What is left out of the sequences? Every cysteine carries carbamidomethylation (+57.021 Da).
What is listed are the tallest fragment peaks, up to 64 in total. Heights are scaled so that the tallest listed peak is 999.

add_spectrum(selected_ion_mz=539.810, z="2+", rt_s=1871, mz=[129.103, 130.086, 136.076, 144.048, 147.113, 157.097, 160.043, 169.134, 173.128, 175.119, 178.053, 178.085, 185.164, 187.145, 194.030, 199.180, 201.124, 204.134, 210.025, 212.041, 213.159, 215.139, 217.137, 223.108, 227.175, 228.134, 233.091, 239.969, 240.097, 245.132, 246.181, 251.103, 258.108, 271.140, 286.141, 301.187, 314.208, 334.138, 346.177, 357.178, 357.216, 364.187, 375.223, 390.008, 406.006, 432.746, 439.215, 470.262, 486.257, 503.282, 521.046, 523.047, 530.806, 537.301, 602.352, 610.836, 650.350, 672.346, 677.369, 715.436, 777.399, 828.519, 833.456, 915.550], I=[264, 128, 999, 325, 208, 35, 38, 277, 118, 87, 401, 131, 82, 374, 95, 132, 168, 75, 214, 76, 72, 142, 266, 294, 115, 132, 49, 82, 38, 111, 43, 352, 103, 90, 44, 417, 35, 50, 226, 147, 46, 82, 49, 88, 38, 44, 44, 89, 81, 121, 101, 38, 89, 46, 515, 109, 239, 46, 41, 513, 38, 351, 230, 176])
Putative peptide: YSIIVQEVK
Assignment confidence: confident, 99%
Chemical formula: C50H83N11O15
Calculated monoisotopic mass: 1077.6070 Da
Share of listed intensity explained: 57%
Backbone bonds with an ion: 8 of 8
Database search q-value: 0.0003
Source protein: Probable pyridoxal 5'-phosphate synthase subunit pdx2 (pdx2, Q54J48)
Protein positions: 44-52
Order taken from the database: none
Peak assignments: 147.113 (y1 +K), 246.181 (y2 +V), 375.223 (y3 +E), 503.282 (y4 +Q), 602.352 (y5 +V), 715.436 (y6 +I), 828.519 (y7 +I), 915.550 (y8 +S), 251.103 (b2 +YS), 364.187 (b3 +I), 129.103 (y1-H2O), 130.086 (y1-NH3), 357.216 (y3-H2O), 486.257 (y4-NH3), 233.091 (b2-H2O), 346.177 (b3-H2O), 223.108 (a2), 530.806 (prec-H2O 2+), 173.128 (SI-CO internal), 185.164 (IV-CO internal), 199.180 (II-CO internal), 201.124 (SI internal), 213.159 (IV internal), 227.175 (II internal), 228.134 (VQ internal), 240.097 (QE-H2O internal), 258.108 (QE internal), 314.208 (SII internal), 357.178 (VQE internal), 470.262 (IVQE internal), 136.076 (immonium Y)

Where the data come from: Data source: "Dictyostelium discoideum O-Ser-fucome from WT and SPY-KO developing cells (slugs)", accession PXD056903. Sampled organism(s): Dictyostelium discoideum. O-fucosylated proteins of Dictyostelium discoideum slugs were captured by immunoprecipitation with anti-O-Ser-fucose antibodies. Wild-type AX3 was compared with a spy knockout lacking the O-fucosyltransferase, using three biological replicates with three technical replicates each. Sample conditions: strain: AX3; genotype: wild type; treatment: immunoprecipitation with anti-O-Ser-fucose antibody; extract: anti-FOS immunoprecipitate. The enzyme used for digestion was trypsin. For these measurements the instrument was Q Exactive Plus and fragmentation was done by HCD.